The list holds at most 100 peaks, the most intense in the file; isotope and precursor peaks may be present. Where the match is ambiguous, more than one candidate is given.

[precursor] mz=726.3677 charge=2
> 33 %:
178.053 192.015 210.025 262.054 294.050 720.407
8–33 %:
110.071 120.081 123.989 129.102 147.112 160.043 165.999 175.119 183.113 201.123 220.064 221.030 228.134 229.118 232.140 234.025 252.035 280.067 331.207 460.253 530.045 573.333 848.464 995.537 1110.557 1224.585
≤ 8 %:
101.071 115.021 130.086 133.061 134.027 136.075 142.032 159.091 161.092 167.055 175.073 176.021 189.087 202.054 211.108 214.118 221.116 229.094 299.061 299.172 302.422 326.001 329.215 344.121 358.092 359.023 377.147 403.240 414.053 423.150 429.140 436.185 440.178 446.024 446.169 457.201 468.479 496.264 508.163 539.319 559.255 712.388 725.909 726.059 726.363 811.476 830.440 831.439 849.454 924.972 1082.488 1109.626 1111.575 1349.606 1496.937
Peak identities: y1 +R 175.119, y2 +G 232.140, y3 +V 331.207, y4 +E 460.253, y5 +I 573.333, y6 +F 720.407, y7 +Q 848.464, y8 +F 995.537, y9 +D 1110.557, y10 +N 1224.585, b2 +LN 228.134, b4 +ND 457.201, y7-18 830.440, y7-17 831.439, b2-17 211.108, b4-17 440.178, precursor^2+ 726.363, internal NND 344.121, internal NDF 377.147, Imm-Q 101.071, Imm-F 120.081
Candidate: LNNDFQFIEVGR
Confidence: 0.99
Modifications: none
Formula: C65H98N18O20
Calculated mass: 1450.7205 Da
Error: +0.3 ppm
Share of listed intensity explained: 28%
Bonds covered: 10 of 11
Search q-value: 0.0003
Precursor neutral mass: 1450.721 Da

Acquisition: Digested with trypsin. The experiment used Orbitrap Fusion as its mass spectrometer. Where isotope peaks gave a fragment's charge, it was converted to its singly charged m/z.